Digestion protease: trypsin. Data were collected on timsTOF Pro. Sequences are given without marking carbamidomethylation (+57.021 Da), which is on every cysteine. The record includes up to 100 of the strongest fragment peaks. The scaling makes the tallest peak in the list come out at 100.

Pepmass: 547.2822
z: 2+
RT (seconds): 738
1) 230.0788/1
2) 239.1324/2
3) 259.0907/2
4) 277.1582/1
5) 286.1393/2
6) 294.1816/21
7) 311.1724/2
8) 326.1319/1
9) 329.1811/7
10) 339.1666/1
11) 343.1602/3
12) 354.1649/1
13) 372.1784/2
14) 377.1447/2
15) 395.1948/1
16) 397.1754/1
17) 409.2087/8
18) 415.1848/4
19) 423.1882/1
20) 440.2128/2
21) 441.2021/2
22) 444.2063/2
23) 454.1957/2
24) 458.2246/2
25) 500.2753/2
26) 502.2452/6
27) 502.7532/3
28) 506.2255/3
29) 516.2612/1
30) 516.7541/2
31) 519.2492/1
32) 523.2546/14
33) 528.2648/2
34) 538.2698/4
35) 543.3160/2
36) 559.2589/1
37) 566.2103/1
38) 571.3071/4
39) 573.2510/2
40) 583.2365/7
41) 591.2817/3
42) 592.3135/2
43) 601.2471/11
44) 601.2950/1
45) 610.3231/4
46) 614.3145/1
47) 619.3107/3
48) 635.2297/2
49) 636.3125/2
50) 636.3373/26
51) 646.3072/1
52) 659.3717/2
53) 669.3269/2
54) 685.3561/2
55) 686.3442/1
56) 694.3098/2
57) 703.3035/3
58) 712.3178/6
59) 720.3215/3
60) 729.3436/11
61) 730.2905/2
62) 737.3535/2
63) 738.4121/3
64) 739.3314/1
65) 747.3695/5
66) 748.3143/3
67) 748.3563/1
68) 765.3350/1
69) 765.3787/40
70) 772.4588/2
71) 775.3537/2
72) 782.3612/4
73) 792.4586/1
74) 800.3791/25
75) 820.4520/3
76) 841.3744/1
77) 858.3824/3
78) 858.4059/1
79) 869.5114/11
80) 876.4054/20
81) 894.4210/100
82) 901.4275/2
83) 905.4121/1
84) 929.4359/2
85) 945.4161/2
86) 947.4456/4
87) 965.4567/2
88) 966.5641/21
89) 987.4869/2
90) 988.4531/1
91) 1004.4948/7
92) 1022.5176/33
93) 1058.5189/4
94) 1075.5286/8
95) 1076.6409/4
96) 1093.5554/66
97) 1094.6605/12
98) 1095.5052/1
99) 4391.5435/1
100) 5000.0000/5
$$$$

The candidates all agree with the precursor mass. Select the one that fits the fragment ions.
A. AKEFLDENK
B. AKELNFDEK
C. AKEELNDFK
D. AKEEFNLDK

Candidate C. b and y ions matched to peaks: 5 for A, 5 for B, 13 for C and 7 for D.

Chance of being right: 99%
Identified fragments: 894.4210 y7+, 1093.5554 parent+, 765.3787 y6+, 1022.5176 y8+, 636.3373 y5+, 800.3791 b7+, 294.1816 y2+, 876.4054 y7-H2O+, 523.2546 y4+, 409.2087 y3+, 329.1811 b3+, 747.3695 y6-H2O+, 571.3071 b5+, 947.4456 b8+, 782.3612 b7-H2O+, 538.2698 parent-H2O++, 506.2255 y4-NH3+, 619.3107 y5-NH3+, 343.1602 LND internal, 502.7532 y8-H2O++, 543.3160 a5+, 929.4359 b8-H2O+, 458.2246 b4+, 311.1724 b3-H2O+, 500.2753 KEEL internal, 440.2128 b4-H2O+, 685.3561 b6+, 259.0907 EE internal, 441.2021 b4-NH3+, 372.1784 EEL internal, 377.1447 NDF internal, 354.1649 EEL-H2O internal, 230.0788 ND internal, 748.3563 y6-NH3+, 277.1582 y2-NH3+